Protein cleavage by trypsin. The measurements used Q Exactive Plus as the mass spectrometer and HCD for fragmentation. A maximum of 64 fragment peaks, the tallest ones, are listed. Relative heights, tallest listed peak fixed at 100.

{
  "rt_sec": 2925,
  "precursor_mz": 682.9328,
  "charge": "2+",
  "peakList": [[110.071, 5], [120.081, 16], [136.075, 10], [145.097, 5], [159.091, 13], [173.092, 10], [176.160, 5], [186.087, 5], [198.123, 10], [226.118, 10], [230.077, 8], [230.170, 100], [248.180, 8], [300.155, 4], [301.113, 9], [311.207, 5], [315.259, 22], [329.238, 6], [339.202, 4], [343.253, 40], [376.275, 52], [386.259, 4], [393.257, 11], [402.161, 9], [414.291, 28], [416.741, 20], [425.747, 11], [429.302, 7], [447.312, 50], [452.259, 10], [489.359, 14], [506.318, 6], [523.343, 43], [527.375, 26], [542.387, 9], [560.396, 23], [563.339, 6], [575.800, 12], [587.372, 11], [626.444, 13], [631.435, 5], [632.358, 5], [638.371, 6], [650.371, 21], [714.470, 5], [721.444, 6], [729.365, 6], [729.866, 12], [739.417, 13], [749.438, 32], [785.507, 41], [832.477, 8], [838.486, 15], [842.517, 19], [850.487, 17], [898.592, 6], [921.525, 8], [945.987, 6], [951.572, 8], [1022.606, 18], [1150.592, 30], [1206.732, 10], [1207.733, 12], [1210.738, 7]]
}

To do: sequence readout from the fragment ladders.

Converting the precursor at m/z 682.9328 (2+) to neutral mass gives 1363.851 Da.

y ladder, starting at 19.018 for water plus a proton, read from the C-terminus:
y1 376.275: +357.257 = K(+229.16)
y2 523.343: +147.068 = F
y3 638.371: +115.028 = D
y4 739.417: +101.046 = T
y5 838.486: +99.069 = V
y6 951.572: +113.086 = L/I
y7 1022.606: +71.034 = A
From the last y ion to the whole peptide (MH+): 342.25 = L/I with the terminal +229.16

Reading from the N-terminal end, the b series starts at a proton (1.007):
b1 343.253: +342.246 = L/I with the terminal +229.16
b2 414.291: +71.038 = A
b3 527.375: +113.084 = L/I
b4 626.444: +99.069 = V
b6 842.517: +216.073 = a mass that would fit D + T, or E + S
Step from the last b ion to MH+ less water: 504.33 = a mass that would fit F + K(+229.16)

The peptide matched here is (+229.16)-IAIVTDFK(+229.16); its mass is calculated as 1363.848 Da. These steps cannot tell L from I.

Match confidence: secure, 99%
Ions assigned:
imm F	120.081
cleaved tag	230.170
a(1)	315.259
b(1)	343.253
y(1)	376.275
b(2)	414.291
y(2)-NH3	506.318
y(2)	523.343
b(3)	527.375
b(4)	626.444
y(3)	638.371
y(4)	739.417
y(5)	838.486
b(6)	842.517
y(6)	951.572
y(7)	1022.606